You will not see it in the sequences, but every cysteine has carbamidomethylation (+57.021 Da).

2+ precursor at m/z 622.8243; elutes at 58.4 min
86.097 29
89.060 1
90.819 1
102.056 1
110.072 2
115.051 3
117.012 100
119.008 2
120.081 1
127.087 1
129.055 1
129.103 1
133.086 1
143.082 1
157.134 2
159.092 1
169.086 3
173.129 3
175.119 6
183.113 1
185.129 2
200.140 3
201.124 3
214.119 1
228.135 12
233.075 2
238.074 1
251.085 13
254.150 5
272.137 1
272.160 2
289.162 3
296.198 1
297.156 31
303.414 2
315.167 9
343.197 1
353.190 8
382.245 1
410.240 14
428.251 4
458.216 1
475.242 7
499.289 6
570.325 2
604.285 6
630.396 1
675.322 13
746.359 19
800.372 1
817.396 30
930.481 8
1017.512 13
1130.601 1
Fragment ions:
m/z 175.119: y1 +R
m/z 289.162: y2 +N
m/z 475.242: y3 +W
m/z 604.285: y4 +E
m/z 675.322: y5 +A
m/z 746.359: y6 +A
m/z 817.396: y7 +A
m/z 930.481: y8 +L
m/z 1017.512: y9 +S
m/z 1130.601: y10 +I
m/z 115.051: b1 +[+43.0058]-A
m/z 228.135: b2 +I
m/z 315.167: b3 +S
m/z 428.251: b4 +L
m/z 499.289: b5 +A
m/z 570.325: b6 +A
m/z 272.137: y2-17
m/z 458.216: y3-17
m/z 800.372: y7-17
m/z 297.156: b3-18
m/z 410.240: b4-18
m/z 200.140: a2
m/z 143.082: int. AA
m/z 157.134: int. LA-28
m/z 173.129: int. IS-28
m/z 183.113: int. IS-18
m/z 185.129: int. LA
m/z 201.124: int. IS
m/z 214.119: int. AAA
m/z 254.150: int. SLA-18
m/z 272.160: int. SLA
m/z 343.197: int. SLAA
m/z 86.097: imm. L/I
m/z 102.056: imm. E
m/z 159.092: imm. W
Best candidate: [+43.0058]-AISLAAAEWNR
Conf.: very likely, 90%
Lower-ranked matches: n/a
Modified residues: carbamylation on the N-terminus | Precursor error: +2.5 ppm | Explained intensity: 63% | Bond coverage: 10 of 10 | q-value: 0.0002 | Source protein: Uncharacterized protein (NITINOP_1606, A0A0S4KRE2) | Position in protein: 78-88 | Protein's organism: Candidatus Nitrospira | Precursor neutral mass: 1243.634 Da | Residues the ladder does not order: none

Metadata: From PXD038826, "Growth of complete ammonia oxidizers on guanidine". The sample was sourced from Candidatus Nitrospira inopinata. Proteomics of the comammox bacterium Nitrospira inopinata grown on guanidine or ammonium as sole substrate. The design compares protein expression between the two substrate treatments, with replicate cultures. Digested with trypsin. Instrument: Q Exactive HF (fragmentation by HCD).